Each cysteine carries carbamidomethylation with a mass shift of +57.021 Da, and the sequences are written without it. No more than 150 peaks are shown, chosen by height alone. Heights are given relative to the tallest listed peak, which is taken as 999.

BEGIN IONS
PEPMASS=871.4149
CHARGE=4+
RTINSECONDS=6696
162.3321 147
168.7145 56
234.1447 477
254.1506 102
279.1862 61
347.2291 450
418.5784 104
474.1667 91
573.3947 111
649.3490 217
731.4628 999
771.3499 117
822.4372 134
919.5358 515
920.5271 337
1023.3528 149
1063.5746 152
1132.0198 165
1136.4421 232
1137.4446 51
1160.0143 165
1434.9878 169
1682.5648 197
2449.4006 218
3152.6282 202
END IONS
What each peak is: y2 = 234.1447 | y3 = 347.2291 | y5 = 573.3947 | y7 = 731.4628 | y9 = 919.5358 | b8 = 1023.3528 | y11 = 1063.5746 | b9 = 1136.4421 | b9 isotope = 1137.4446 | b21 2+ = 1160.0143
Proposed sequence: KESENCDCLQGFQLTHSLGGGTGSGMGTLLISK
Confidence: 90%
Alternatives: none found
Modifications: only the fixed ones
Mass error: +0.8 ppm
Intensity explained: 59%
Cleavages seen: 9 of 32
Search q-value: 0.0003
Precursor neutral mass: 3481.630 Da

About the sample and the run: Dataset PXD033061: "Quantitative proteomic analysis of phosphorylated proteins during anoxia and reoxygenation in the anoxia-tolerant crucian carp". The sample originates from Carassius carassius. Sample conditions: material: brain; extract: phosphopeptides (TiO2 enrichment). Protease: trypsin. The data come from Q Exactive.